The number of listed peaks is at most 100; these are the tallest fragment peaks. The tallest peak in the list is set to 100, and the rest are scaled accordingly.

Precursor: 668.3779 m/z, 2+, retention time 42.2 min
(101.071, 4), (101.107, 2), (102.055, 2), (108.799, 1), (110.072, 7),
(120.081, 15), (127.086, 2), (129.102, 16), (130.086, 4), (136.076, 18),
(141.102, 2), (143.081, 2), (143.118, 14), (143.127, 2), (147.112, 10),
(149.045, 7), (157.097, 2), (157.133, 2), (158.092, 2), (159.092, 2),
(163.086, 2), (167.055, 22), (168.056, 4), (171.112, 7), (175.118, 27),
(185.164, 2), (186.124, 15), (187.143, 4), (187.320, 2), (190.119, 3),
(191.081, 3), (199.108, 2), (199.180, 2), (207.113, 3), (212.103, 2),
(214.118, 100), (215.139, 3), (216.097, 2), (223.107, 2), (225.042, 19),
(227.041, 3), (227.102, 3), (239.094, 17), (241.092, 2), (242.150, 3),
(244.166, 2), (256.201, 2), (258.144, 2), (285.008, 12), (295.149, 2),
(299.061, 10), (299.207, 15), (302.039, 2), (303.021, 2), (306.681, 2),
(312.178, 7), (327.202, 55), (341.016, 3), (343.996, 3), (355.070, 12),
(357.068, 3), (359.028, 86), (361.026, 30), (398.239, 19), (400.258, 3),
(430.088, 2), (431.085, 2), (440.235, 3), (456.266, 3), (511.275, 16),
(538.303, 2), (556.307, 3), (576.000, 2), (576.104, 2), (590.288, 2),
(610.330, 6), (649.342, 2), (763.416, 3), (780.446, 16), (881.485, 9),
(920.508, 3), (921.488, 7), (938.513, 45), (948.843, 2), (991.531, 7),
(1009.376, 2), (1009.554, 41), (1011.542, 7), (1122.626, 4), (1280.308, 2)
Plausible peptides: {"[Carbamyl]-GLLAGTLGVAQHR": 0.99}
Modifications: carbamylation on the N-terminus
Calculated monoisotopic mass: 1334.7419 Da
Mass error: -0.5 ppm
Bonds covered: 9 of 12
Protein match: 2-(3-amino-3-carboxypropyl)histidine synthase subunit 2 (DPH2, Q9BQC3)
Position in protein: 285-297
Protein's organism: Homo sapiens
Precursor neutral mass: 1334.741 Da
Order taken from the database: G1-L2, L7-V9
Explained peaks:
- y1, 175.12
- y2, 312.18
- y3, 440.24
- y4, 511.28
- y7, 780.45
- y8, 881.49
- y9, 938.51
- y10, 1009.55
- y11, 1122.63
- b2, 214.12
- b3, 327.20
- b4, 398.24
- b6, 556.31
- y1-NH3, 158.09
- y2-NH3, 295.15
- y7-NH3, 763.42
- y9-H2O, 920.51
- y9-NH3, 921.49
- y10-H2O, 991.53
- a2, 186.12
- a3, 299.21
- int. GV-CO, 129.10
- int. LG-CO, 143.12
- int. GV, 157.10
- int. LG, 171.11
- int. TL-CO, 187.14
- int. TL, 215.14
- int. LAG, 242.15
- imm(Q), 101.07
- imm(H), 110.07

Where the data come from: Sample source (organism): Homo sapiens. The peptide ions were fragmented by HCD.